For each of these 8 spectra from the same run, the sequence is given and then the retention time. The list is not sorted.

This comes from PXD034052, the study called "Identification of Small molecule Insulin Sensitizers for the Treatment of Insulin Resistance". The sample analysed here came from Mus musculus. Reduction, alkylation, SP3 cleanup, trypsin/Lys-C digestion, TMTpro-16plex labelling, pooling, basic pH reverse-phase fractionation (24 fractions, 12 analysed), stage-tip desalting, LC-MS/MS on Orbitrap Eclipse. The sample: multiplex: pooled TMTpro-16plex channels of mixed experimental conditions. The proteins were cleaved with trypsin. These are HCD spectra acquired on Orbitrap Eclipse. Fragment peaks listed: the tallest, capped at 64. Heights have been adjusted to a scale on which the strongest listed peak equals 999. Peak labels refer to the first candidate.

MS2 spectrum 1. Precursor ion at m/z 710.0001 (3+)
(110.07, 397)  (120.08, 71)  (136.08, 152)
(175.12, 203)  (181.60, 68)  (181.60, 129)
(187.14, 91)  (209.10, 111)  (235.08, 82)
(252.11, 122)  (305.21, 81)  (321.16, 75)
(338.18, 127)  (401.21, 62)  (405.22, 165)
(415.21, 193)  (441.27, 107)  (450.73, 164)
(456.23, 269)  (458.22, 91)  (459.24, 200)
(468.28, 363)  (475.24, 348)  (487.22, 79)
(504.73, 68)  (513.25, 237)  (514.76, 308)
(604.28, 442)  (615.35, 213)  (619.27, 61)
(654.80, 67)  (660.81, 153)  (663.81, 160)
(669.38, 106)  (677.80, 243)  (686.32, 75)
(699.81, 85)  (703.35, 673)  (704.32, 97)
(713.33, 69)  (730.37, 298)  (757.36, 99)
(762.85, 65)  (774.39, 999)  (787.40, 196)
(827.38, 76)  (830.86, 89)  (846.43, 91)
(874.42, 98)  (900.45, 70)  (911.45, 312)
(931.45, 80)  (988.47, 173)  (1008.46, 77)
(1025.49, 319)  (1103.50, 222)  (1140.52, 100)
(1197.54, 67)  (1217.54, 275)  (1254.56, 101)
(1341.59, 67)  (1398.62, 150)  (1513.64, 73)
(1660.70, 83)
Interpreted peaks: y1 +R (175.12); y2 +Y (338.18); y3 +H (475.24); y4 +E (604.28); y5 +V (703.35); y6 +A (774.39); y7 +H (911.45); y7++ (456.23); y8 +N (1025.49); y8++ (513.25); y9 +N[+0.9840] (1140.52); y10 +G (1197.54); y11 +G (1254.56); y12 +S (1341.59); y13 +G (1398.62); y13++ (699.81); y14 +D (1513.64); y15 +F (1660.70); y15++ (830.86); b1 +[+304.2071]-Y (468.28); b2 +F (615.35); b3 +D (730.37); b4 +G (787.40); b5 +S (874.42); b6 +G (931.45); b7 +G (988.47); b8 +N[+0.9840] (1103.50); b9 +N (1217.54); b10++ +H (677.80); b11++ +A (713.33); b12++ +V (762.85); b13++ +E (827.38); y2-NH3 (321.16); y3-NH3 (458.22); y5-NH3 (686.32); y6-NH3 (757.36); y8-NH3 (1008.46); y8-NH3++ (504.73); y11-NH3++ (619.27); a5 (846.43); parent-NH3+++ (704.32); int. HA (209.10); int. NH (252.11); imm(H) (110.07); imm(F) (120.08); imm(Y) (136.08); intact tag (305.21)
Hits:
1. [+304.2071]-YFDGSGGN[+0.9840]NHAVEHYR (99%)
RT: 6.8 min

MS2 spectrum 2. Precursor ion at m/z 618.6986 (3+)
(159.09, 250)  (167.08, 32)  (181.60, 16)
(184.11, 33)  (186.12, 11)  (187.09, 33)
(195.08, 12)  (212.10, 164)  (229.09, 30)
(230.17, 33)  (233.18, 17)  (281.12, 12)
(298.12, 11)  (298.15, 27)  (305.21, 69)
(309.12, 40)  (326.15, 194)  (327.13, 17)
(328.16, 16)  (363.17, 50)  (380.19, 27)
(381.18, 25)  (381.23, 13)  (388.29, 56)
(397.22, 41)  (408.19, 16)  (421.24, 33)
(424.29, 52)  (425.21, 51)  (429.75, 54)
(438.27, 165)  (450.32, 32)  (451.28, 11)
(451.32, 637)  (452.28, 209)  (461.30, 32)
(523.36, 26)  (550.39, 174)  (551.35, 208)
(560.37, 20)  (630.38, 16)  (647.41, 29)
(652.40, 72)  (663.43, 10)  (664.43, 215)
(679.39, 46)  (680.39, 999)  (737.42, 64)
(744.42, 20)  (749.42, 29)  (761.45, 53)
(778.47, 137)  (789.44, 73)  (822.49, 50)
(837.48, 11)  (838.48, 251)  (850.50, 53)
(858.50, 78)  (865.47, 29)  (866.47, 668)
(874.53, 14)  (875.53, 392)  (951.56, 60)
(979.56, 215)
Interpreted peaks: y1 +K[+304.2071] (451.32); y2 +V (550.39); y3 +N (664.43); y4 +N (778.47); y5 +P (875.53); y5++ (438.27); b1 +[+304.2071]-F (452.28); b2 +V (551.35); b3 +E (680.39); b4 +W (866.47); b5 +I (979.56); y3-NH3 (647.41); y4-NH3 (761.45); y4-NH3++ (381.23); y5-NH3 (858.50); y5-NH3++ (429.75); a1 (424.29); a2 (523.36); a3 (652.40); a4 (838.48); a5 (951.56); int. PN-CO (184.11); int. PN (212.10); int. NN (229.09); int. PNN (326.15); int. NNV (328.16); int. PNNV (425.21); imm(W) (159.09); intact tag (305.21)
Hits:
1. [+304.2071]-FVEWIPNNVK[+304.2071] (99%)
RT: 55.4 min

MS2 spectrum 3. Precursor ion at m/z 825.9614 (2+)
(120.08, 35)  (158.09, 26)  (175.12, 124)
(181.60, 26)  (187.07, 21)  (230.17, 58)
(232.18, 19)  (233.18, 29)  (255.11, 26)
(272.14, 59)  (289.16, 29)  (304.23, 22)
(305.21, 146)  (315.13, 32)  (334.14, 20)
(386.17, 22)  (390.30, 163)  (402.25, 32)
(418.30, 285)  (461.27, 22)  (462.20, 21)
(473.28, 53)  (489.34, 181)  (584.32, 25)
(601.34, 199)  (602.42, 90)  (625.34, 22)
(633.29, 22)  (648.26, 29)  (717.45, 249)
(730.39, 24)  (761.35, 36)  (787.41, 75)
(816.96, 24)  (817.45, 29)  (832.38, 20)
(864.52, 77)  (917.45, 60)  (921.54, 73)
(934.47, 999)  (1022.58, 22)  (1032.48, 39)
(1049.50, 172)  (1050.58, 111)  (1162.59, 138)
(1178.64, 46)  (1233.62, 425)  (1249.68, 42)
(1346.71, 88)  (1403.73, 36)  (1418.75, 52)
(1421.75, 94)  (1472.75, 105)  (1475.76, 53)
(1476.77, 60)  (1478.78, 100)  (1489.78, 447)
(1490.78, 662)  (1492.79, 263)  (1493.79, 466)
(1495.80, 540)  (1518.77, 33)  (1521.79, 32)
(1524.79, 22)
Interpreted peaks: y1 +R (175.12); y2 +N (289.16); y3 +L (402.25); y4 +A (473.28); y5 +Q (601.34); y6 +E (730.39); y7 +G (787.41); y8 +F (934.47); y9 +D (1049.50); y10 +I (1162.59); y11 +A (1233.62); b1 +[+304.2071]-I (418.30); b2 +A (489.34); b3 +I (602.42); b4 +D (717.45); b5 +F (864.52); b6 +G (921.54); b7 +E (1050.58); b8 +Q (1178.64); b9 +A (1249.68); y1-NH3 (158.09); y2-NH3 (272.14); y5-NH3 (584.32); y8-NH3 (917.45); y9-NH3 (1032.48); a1 (390.30); a7 (1022.58); parent-H2O++ (816.96); parent-NH3++ (817.45); int. GE (187.07); int. GEQ (315.13); int. FGE (334.14); int. GEQA (386.17); int. FGEQ (462.20); imm(F) (120.08); intact tag (305.21)
Hits:
1. [+304.2071]-IAIDFGEQALNR (99%)
RT: 46.2 min

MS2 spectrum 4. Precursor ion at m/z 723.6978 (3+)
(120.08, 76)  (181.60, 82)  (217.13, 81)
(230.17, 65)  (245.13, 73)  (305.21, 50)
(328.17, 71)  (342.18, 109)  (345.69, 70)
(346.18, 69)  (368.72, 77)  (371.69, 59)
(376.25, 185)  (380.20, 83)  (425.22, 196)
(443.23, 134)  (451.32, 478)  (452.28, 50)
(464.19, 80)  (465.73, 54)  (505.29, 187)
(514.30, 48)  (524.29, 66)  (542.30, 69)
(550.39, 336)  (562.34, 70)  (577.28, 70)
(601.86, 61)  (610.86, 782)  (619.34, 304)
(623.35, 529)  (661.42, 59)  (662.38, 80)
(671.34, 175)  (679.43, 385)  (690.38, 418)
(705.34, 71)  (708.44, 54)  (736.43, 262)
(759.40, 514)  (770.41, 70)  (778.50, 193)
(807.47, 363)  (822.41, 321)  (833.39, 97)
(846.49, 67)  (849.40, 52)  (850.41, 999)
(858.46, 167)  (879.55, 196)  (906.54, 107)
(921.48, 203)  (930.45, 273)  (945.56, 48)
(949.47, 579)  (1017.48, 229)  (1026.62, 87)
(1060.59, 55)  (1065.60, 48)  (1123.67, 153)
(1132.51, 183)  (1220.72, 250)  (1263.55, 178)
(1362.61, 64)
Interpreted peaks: y3 +C[+57.0215]ER (464.19); y4 +I (577.28); y5 +Q (705.34); y6 +Q (833.39); y7 +P (930.45); y7++ (465.73); y8 +S (1017.48); y9 +D (1132.51); y10 +M (1263.55); y11 +V (1362.61); b1 +[+304.2071]-F (452.28); b3 +GN (623.35); b4 +L (736.43); b5 +A (807.47); b6 +V (906.54); y15-H2O++ (850.41); a4 (708.44); imm(F) (120.08); intact tag (305.21)
Hits:
1. [+304.2071]-FGNLAVMDSPQQIC[+57.0215]ER (99%)
RT: 43.2 min

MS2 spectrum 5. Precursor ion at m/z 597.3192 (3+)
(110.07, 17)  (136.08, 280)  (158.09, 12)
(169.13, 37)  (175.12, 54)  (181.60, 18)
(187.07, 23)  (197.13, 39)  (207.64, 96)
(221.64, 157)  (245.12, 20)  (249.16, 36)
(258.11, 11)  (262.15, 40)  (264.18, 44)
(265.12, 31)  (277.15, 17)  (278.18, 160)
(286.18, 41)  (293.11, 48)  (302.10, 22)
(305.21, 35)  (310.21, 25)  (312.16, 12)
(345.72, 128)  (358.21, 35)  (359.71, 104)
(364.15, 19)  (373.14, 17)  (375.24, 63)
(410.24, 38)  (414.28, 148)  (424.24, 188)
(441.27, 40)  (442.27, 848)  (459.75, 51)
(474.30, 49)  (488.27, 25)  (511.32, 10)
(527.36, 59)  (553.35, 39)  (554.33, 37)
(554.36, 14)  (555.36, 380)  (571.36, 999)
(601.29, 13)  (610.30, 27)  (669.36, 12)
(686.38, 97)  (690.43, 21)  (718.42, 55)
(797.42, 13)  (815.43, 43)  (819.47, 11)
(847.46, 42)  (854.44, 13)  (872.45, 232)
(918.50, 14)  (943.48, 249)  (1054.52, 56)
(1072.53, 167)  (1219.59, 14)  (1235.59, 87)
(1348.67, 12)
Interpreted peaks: y1 +R (175.12); y2 +S (262.15); y3 +L (375.24); y4 +V (474.30); y5 +P (571.36); y5++ (286.18); y6 +D (686.38); y7 +E (815.43); y8 +G (872.45); y9 +A (943.48); y10 +E (1072.53); y11 +Y (1235.59); y12 +L (1348.67); b1 +[+304.2071]-H (442.27); b1++ (221.64); b2 +L (555.36); b2++ (278.18); b3 +Y (718.42); b3++ (359.71); b4 +E (847.46); b4++ (424.24); b5 +A (918.50); b5++ (459.75); b6++ +G (488.27); b8 +ED (1219.59); b8++ (610.30); y1-NH3 (158.09); y2-NH3 (245.12); y3-NH3 (358.21); y5-H2O (553.35); y5-NH3 (554.33); y6-NH3 (669.36); y7-H2O (797.42); y8-H2O (854.44); y10-H2O (1054.52); b8-H2O++ (601.29); a1 (414.28); a2 (527.36); a3 (690.43); a4 (819.47); int. PV-CO (169.13); int. GE (187.07); int. PV (197.13); int. LY-CO (249.16); int. EAG (258.11); int. YE-CO (265.12); int. LY (277.15); int. YE (293.11); int. GED (302.10); int. PVL (310.21); int. DPV (312.16); int. YEA (364.15); int. AGED (373.14); imm(H) (110.07); imm(Y) (136.08); intact tag (305.21)
Hits:
1. [+304.2071]-HLYEAGEDPVLSR (99%)
RT: 12.4 min

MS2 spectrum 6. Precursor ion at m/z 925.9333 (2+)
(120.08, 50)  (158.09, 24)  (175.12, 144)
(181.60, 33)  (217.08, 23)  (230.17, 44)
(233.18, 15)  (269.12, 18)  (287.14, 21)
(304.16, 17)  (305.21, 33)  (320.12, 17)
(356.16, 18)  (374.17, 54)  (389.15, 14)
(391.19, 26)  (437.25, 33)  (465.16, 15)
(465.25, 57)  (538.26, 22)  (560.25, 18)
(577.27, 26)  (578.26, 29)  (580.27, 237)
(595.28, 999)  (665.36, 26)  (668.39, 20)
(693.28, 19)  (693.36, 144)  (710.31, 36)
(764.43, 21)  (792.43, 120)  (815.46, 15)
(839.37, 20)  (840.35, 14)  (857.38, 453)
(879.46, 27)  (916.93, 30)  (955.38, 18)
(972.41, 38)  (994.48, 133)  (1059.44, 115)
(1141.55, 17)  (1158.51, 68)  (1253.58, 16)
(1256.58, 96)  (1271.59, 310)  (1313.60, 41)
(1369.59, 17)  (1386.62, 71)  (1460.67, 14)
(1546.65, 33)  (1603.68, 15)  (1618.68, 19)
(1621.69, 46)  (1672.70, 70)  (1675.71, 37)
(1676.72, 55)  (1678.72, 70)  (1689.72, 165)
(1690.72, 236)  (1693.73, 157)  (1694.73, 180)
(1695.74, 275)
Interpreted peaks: y1 +R (175.12); y2 +E (304.16); y3 +S (391.19); y4 +F (538.26); y5 +G (595.28); y6 +D (710.31); y7 +F (857.38); y8 +D (972.41); y9 +S (1059.44); y10 +V (1158.51); y11 +L (1271.59); y12 +D (1386.62); b1 +[+304.2071]-C[+57.0215] (465.25); b2 +D (580.27); b3 +L (693.36); b4 +V (792.43); b5 +S (879.46); b6 +D (994.48); b7 +F (1141.55); b8 +D (1256.58); b9 +G (1313.60); b10 +F (1460.67); y1-NH3 (158.09); y2-NH3 (287.14); y3-NH3 (374.17); y5-H2O (577.27); y5-NH3 (578.26); y6-NH3 (693.28); y7-H2O (839.37); y7-NH3 (840.35); y8-NH3 (955.38); y11-H2O (1253.58); y12-NH3 (1369.59); a1 (437.25); a3 (665.36); a4 (764.43); parent-H2O++ (916.93); int. SE (217.08); int. FDG (320.12); int. SDFD (465.16); imm(F) (120.08); intact tag (305.21)
Hits:
1. [+304.2071]-C[+57.0215]DLVSDFDGFSER (99%)
RT: 43.8 min

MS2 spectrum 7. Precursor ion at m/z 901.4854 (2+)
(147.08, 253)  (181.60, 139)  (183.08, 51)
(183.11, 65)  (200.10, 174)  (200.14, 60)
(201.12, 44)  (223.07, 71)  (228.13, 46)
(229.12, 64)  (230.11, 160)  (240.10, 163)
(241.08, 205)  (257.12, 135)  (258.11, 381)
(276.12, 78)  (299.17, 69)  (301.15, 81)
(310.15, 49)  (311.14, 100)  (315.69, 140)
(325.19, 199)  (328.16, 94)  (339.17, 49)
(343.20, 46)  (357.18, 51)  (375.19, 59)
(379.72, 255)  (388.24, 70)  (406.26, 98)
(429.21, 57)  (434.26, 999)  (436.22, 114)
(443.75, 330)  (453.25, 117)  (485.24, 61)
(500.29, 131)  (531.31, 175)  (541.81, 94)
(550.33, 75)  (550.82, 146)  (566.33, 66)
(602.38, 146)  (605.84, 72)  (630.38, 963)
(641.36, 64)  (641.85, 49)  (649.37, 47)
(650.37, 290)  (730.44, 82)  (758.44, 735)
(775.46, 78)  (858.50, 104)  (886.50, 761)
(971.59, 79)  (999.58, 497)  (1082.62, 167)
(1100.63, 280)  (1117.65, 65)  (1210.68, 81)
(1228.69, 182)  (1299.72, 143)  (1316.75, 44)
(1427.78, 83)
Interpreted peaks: y1 +Q (147.08); y2 +E (276.12); y3 +V (375.19); b1 +[+304.2071]-E (434.26); b2 +P (531.31); b3 +V (630.38); b4 +Q (758.44); b5 +Q (886.50); b6 +L (999.58); b7 +T (1100.63); b8 +Q (1228.69); b9 +A (1299.72); b10 +Q (1427.78); y2-H2O (258.11); y3-H2O (357.18); y4-H2O (485.24); b7-H2O (1082.62); b8-H2O (1210.68); a1 (406.26); a3 (602.38); a4 (730.44); a5 (858.50); a6 (971.59); int. QA (200.10); int. VQ-CO (200.14); int. VE-CO (201.12); int. VQ (228.13); int. VE (229.12); int. TQ (230.11); int. QQ (257.12); int. AQV (299.17); int. TQA (301.15); int. PVQ (325.19); int. QAQ (328.16); int. QLT (343.20); int. TQAQ (429.21); int. PVQQ (453.25); int. PVQQL (566.33)
Hits:
1. [+304.2071]-EPVQQLTQAQVEQ (99%)
RT: 21.5 min

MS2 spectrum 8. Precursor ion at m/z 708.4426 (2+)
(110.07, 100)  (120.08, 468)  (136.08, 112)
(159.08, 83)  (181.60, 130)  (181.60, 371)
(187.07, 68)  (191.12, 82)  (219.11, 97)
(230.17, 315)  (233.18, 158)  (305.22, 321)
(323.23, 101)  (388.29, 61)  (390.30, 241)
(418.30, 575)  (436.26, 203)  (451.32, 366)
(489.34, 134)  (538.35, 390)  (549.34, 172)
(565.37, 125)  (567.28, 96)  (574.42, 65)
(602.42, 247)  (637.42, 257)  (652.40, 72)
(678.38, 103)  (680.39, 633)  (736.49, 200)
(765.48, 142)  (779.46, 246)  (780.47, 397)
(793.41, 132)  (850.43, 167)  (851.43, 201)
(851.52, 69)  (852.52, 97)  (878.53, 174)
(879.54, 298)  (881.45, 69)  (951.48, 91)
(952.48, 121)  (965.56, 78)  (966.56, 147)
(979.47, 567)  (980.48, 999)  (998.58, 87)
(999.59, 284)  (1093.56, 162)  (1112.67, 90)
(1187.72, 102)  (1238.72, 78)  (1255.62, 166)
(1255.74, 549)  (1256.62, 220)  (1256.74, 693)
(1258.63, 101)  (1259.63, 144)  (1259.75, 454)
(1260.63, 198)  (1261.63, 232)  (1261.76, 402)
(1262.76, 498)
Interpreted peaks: y1 +K[+304.2071] (451.32); y2 +S (538.35); y3 +V (637.42); y4 +V (736.49); y5 +D (851.52); y6 +F (998.58); b1 +[+304.2071]-L (418.30); b2 +F (565.37); b3 +D (680.39); b4 +V (779.46); b5 +V (878.53); b6 +S (965.56); a1 (390.30); a3 (652.40); imm(F) (120.08); intact tag (305.22)
Hits:
1. [+304.2071]-LFDVVSK[+304.2071] (99%)
RT: 45.9 min